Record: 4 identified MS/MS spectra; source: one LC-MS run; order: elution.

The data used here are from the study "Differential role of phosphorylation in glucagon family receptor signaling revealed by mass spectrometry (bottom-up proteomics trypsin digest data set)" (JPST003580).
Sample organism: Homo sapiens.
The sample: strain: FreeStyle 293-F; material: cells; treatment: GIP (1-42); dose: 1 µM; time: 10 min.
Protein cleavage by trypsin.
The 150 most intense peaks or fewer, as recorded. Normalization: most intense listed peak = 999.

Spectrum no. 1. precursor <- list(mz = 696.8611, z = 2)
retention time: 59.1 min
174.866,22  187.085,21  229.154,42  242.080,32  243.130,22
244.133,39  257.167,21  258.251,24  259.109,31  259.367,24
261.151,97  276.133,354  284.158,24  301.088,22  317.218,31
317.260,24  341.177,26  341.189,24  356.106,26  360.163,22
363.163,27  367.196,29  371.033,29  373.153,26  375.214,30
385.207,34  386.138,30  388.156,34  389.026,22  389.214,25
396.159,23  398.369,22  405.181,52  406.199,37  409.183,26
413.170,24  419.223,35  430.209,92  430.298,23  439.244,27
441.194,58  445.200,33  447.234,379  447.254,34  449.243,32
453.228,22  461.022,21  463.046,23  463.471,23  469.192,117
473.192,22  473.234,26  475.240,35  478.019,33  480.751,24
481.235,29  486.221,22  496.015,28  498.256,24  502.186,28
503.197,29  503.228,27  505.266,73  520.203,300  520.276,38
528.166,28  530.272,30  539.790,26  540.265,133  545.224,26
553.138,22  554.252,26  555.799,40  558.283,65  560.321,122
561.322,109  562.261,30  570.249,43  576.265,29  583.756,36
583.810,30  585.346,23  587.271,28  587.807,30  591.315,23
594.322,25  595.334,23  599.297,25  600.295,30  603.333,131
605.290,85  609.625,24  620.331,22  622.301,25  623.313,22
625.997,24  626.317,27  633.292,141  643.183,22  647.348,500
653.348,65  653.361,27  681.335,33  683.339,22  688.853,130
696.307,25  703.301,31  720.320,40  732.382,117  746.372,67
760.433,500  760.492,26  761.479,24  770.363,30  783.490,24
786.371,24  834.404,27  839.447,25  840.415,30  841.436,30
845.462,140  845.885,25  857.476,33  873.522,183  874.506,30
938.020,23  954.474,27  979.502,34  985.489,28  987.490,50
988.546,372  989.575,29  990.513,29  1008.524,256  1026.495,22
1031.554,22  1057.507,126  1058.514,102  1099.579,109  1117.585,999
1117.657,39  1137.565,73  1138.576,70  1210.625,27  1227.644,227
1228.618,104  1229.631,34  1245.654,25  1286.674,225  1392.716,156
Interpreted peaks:
244.133 y2-NH3
259.109 b2-NH3
261.151 y2
276.133 b2
388.156 b3-NH3
405.181 b3
430.209 y3-NH3
447.234 y3
486.221 int. QEDI
502.186 b4-H2O
520.203 b4
560.321 y4
605.290 a5
633.292 b5
647.348 y5
746.372 b6
760.433 y6
873.522 y7
988.546 y8
1099.579 y9-H2O
1117.585 y9
1227.644 y10-H2O
1228.618 b10-H2O
1229.631 b10-H2O 13C
1245.654 y10
1392.716 precursor
Proposed sequence: FQEDIISIWNK - 99%

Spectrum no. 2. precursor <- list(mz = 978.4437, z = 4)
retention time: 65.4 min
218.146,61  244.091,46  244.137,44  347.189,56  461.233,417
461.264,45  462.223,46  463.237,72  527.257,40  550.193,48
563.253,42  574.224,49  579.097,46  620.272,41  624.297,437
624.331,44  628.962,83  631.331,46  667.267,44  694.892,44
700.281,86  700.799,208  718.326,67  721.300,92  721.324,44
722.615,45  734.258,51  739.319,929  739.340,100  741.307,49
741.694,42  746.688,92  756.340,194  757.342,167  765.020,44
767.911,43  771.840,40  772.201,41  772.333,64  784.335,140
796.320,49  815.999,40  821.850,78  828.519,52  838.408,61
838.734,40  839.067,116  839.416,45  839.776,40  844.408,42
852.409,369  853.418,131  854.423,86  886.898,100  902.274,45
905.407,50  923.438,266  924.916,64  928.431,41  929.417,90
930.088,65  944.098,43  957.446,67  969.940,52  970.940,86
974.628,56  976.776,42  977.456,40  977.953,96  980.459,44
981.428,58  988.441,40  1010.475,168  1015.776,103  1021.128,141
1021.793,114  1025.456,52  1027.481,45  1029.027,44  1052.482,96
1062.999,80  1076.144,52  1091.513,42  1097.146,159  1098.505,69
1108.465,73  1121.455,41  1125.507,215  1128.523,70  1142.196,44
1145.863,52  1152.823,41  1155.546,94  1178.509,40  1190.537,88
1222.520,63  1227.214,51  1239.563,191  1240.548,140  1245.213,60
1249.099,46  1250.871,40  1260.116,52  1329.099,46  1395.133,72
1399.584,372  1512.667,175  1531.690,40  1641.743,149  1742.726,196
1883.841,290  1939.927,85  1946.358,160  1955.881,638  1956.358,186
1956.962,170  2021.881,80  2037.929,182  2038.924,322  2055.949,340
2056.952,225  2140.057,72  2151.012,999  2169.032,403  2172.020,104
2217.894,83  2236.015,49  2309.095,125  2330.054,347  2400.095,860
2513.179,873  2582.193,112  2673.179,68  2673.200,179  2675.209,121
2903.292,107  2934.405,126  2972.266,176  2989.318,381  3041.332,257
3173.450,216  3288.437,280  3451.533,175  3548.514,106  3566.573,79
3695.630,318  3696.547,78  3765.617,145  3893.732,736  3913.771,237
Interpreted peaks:
218.146 y2
347.189 y3
461.233 y4
462.223 y8^2
563.253 y10^2
620.272 y11^2
624.297 y5
700.281 y12^2
721.324 y6-H2O
739.319 y6
852.409 y7
853.418 y7 13C
854.423 y7 13C2
923.438 y8
970.940 y17-NH3^2
981.428 b9
1010.475 y9
1062.999 y19-NH3^2
1108.465 y10-NH3
1125.507 y10
1155.546 b21-H2O^2
1222.520 y11-NH3
1239.563 y11
1399.584 y12
1512.667 y13
1955.881 precursor^2
2037.929 b19-NH3
2038.924 b19-NH3 13C
2151.012 b20-NH3
3041.332 b28-H2O
Proposed sequence: (-17.03)-QGDQPVRC(+57.02)GQFDGLVELATIC(+57.02)ALC(+57.02)NDSALDYNEAK - 90%

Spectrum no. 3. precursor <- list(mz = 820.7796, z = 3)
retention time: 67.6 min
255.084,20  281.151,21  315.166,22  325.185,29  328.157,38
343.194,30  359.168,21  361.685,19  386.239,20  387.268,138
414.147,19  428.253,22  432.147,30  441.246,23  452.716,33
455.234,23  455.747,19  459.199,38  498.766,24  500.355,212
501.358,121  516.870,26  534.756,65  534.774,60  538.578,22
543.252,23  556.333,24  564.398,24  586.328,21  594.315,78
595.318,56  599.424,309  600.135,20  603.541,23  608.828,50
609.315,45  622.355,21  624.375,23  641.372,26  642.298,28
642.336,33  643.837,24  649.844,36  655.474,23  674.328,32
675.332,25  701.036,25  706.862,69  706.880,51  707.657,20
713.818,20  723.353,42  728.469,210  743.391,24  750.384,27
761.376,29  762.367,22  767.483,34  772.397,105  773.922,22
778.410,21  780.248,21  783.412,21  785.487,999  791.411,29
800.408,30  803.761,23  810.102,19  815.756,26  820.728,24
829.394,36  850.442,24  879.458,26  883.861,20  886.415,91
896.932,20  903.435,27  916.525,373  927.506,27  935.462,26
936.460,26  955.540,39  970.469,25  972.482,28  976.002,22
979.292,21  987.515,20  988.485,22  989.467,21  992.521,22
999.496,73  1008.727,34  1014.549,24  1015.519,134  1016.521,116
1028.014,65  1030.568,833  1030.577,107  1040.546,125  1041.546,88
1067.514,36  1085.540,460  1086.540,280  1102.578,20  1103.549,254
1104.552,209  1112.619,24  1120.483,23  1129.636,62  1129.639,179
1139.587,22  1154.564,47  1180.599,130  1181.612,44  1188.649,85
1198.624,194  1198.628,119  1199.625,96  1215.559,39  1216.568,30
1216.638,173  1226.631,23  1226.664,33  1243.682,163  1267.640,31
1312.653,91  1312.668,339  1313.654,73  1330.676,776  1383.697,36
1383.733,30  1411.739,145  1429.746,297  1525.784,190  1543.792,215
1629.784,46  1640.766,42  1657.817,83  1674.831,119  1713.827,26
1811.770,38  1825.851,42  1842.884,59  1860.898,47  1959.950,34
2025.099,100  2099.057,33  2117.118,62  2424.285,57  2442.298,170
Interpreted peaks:
325.185 b3-H2O
343.194 b3
361.685 b6-H2O^2
387.268 y3
500.355 y4
501.358 y4 13C
599.424 y5
674.328 int. PHYYL
675.332 int. PHYYL 13C
706.862 b12-H2O^2
728.469 y6
767.483 y7-H2O
785.487 y7
886.415 b7-NH3
903.435 b7
916.525 y8
999.496 b8-NH3
1030.568 y9
1085.540 b9-H2O
1086.540 b9-H2O 13C
1103.549 b9
1104.552 b9 13C
1112.619 y10-NH3
1129.639 y10
1198.624 b10-H2O
1199.625 b10-H2O 13C
1216.638 b10
1226.664 y11-H2O
1657.817 b14-H2O
Proposed sequence: QTIPHYYLSIDVNMGEVLLVR - 99%

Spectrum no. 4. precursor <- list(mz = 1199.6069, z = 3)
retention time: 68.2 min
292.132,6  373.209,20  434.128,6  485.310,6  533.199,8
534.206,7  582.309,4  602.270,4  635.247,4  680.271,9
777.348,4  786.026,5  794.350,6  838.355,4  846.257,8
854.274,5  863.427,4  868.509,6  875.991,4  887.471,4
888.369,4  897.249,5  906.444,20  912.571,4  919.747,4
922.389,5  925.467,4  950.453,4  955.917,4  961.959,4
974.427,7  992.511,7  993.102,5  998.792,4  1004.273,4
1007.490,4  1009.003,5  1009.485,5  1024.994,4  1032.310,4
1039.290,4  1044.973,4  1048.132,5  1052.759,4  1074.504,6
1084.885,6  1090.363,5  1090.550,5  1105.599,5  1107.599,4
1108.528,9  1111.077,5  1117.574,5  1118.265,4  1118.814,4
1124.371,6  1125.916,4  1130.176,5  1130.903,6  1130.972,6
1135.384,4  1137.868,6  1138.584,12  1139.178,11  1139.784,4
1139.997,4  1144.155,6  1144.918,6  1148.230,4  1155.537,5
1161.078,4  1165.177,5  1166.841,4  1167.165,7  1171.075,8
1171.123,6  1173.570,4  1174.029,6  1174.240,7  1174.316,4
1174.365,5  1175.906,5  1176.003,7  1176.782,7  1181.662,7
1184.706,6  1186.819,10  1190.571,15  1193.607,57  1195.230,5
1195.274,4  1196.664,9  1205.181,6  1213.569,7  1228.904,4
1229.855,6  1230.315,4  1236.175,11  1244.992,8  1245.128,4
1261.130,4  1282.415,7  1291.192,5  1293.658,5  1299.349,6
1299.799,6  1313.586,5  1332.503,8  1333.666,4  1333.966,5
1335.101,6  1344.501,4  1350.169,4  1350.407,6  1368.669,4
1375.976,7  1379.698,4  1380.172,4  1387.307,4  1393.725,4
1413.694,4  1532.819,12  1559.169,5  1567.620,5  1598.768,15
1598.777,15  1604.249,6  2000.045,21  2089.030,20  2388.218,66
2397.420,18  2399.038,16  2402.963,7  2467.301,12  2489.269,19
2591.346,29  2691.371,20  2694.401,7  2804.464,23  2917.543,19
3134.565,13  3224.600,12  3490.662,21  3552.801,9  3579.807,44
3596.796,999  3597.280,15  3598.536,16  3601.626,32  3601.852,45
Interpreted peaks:
373.209 y3
434.128 b4
533.199 b5
680.271 b6
906.444 b8
1007.490 b9
1105.599 b20^2
1108.528 b10
1193.607 precursor-H2O^3
1245.128 y22^2
1393.725 y25-H2O^2
1532.819 y27^2
2000.045 b18
2388.218 y21
2467.301 b22
2489.269 y22
2691.371 y24
2804.464 y25
2917.543 y26
3224.600 b29
3596.796 precursor
Proposed sequence: C(+57.02)SEGVFLLTTTPRPVIVEPLEQLDDEDGLPEK - 90%